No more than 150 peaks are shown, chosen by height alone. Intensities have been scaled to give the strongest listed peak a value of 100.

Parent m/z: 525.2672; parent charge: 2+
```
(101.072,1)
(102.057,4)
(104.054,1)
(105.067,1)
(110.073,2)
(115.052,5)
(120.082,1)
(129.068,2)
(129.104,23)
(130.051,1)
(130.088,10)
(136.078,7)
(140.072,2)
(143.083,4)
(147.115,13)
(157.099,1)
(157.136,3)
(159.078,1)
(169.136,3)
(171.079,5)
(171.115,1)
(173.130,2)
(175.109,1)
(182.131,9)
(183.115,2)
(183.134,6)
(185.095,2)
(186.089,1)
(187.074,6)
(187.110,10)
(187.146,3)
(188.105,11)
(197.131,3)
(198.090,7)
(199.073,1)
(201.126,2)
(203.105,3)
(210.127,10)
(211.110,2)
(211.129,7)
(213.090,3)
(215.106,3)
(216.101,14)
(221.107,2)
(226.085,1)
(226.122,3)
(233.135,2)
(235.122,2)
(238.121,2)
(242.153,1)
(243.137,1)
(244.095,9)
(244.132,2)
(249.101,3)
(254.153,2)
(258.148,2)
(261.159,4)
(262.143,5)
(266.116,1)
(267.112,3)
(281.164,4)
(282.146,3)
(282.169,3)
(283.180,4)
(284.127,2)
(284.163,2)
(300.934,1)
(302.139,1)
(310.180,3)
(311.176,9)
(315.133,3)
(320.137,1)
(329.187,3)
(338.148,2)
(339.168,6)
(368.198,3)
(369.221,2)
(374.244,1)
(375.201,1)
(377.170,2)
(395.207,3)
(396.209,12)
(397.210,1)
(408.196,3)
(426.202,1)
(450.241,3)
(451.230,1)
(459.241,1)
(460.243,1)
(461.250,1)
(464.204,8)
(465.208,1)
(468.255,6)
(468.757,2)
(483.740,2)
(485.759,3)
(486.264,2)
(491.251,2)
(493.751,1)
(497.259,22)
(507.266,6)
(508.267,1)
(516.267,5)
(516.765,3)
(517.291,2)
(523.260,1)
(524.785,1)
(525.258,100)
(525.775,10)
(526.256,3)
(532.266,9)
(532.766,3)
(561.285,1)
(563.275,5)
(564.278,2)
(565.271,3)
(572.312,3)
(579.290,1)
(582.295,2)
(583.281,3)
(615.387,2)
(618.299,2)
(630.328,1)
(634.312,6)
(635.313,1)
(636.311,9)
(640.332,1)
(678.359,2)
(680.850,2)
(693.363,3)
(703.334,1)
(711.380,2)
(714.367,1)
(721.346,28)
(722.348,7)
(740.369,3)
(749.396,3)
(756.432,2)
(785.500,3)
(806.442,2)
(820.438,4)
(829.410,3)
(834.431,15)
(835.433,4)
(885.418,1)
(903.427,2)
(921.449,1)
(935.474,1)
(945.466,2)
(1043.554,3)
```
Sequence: NTISAVSDDK
Conf.: very strong
Mods: none | Monoisotopic mass: 1048.5037 Da | Error: +15.4 ppm | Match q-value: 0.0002 | Stretches of unproven order: none
Assignments:
mz,ion
129.104,y1-H2O
130.088,y1-NH3
147.115,y1
188.105,a2
198.090,b2-H2O
199.073,b2-NH3
216.101,b2
244.132,y2-H2O
258.148,internal-SAV
262.143,y2
311.176,b3-H2O
329.187,b3
377.170,y3
459.241,y9-H2O++
464.204,y4
465.208,y4 iso1
563.275,y5
564.278,y5 iso1
634.312,y6
635.313,y6 iso1
703.334,y7-H2O
721.346,y7
722.348,y7 iso1
834.431,y8
835.433,y8 iso1
935.474,y9
Further peaks fit a co-eluting peptide: ETAIEVM(+15.99)NK, 2+, precursor 525.77. Ions: y2 261.159, b3 302.139, y3 408.196, y4 507.266, y5 636.311, y6 749.396, y7 820.438

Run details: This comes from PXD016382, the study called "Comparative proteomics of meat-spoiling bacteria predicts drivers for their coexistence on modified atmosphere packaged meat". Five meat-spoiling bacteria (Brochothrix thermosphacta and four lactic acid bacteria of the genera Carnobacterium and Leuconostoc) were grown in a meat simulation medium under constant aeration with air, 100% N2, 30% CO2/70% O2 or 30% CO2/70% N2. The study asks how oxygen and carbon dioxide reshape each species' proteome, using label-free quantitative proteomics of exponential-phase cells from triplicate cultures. Conditions of this sample: material: bacterial cells; medium: meat simulation medium; time: exponential growth phase. Digestion enzyme: trypsin. MS/MS on Q Exactive HF-X, fragmentation by HCD.